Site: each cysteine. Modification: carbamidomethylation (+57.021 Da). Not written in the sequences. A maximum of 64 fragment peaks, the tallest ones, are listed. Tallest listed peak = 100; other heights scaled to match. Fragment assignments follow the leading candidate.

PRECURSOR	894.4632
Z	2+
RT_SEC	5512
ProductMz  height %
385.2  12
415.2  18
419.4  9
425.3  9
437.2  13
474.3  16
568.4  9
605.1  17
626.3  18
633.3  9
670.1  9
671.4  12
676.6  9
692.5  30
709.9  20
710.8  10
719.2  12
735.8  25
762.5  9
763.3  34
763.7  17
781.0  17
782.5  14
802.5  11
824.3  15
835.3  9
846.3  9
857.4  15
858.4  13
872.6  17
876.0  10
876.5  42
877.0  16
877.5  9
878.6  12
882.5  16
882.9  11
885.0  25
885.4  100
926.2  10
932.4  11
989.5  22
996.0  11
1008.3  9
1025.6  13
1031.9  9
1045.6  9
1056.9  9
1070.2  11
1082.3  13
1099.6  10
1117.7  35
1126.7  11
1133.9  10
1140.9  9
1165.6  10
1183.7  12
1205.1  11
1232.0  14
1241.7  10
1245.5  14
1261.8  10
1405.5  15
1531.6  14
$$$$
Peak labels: 605.1: y5, 692.5: y6, 763.3: y7, 876.5: y8, 989.5: y9, 1117.7: y10, 1245.5: y11, 1531.6: y15, 385.2: b4, 671.4: b7, 1025.6: b10, 1183.7: b12, 1099.6: y10-H2O, 1165.6: b12-H2O, 885.4: p-H2O 2+
Interpretation: QQGASAQQLLASDVFPK
Probability: 99%
Mods: none
Chemical formula: C78H126N22O26
Calculated mass: 1786.9214 Da
Precursor mass error: -5.3 ppm
Explained intensity: 38%
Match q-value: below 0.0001
Source protein: LOV domain-containing protein (AB1Y20_009768, A0AB34K2J2)
Position in protein: 278-294
Precursor neutral mass: 1786.912 Da

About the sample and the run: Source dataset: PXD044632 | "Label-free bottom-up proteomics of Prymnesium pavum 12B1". The sample derives from Prymnesium parvum. Recorded for this sample: strain: 12B1; material: lyophilized cell pellet; extract: tryptic peptides (urea/SDS lysate). The digest was prepared with trypsin. Acquisition: CID on Orbitrap Fusion. Fragment tolerance: 0.5 m/z.